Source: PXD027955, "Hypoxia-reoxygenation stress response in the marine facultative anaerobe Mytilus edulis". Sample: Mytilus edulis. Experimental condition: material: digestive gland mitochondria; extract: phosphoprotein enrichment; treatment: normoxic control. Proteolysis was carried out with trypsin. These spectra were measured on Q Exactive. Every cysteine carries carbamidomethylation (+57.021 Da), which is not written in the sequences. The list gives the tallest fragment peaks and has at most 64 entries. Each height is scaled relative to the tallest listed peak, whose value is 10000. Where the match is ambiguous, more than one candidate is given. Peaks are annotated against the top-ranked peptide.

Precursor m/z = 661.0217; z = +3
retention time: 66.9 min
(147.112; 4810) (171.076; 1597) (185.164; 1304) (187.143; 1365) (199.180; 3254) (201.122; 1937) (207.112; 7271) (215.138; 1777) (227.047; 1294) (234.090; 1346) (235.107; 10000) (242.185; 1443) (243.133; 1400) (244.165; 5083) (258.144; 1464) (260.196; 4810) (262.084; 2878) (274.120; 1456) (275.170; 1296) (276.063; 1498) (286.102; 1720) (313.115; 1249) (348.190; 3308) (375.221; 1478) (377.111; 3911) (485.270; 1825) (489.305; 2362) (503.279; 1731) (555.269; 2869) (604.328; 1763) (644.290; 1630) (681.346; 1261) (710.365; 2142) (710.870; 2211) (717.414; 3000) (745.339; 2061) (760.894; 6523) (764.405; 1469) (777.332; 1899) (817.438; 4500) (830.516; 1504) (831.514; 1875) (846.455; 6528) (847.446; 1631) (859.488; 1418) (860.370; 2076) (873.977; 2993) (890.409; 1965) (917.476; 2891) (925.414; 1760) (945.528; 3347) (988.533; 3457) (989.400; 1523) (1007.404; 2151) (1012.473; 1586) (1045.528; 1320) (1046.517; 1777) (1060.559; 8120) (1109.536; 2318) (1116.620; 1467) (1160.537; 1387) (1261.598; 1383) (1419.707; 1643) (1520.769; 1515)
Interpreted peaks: 147.112 (y1), 260.196 (y2), 375.221 (y3), 503.279 (y4), 859.488 (y7), 988.533 (y8), 1116.620 (y9), 1419.707 (y12), 710.365 (y12²⁺), 1520.769 (y13), 760.894 (y13²⁺), 817.438 (y14²⁺), 873.977 (y15²⁺), 235.107 (b2), 348.190 (b3), 242.185 (y2-H2O), 485.270 (y4-H2O), 207.112 (a2), 710.870 (y12²⁺+i)
Possible sequences:
  YAIITSTDKEDLKQDLK	firm
Modified residues: none
Elemental formula: C87H145N21O31
Calculated monoisotopic mass: 1980.0415 Da
Error: +0.9 ppm
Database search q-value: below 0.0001
Residues whose order the peaks leave open: Y1-A2, S6-D8, D11-K13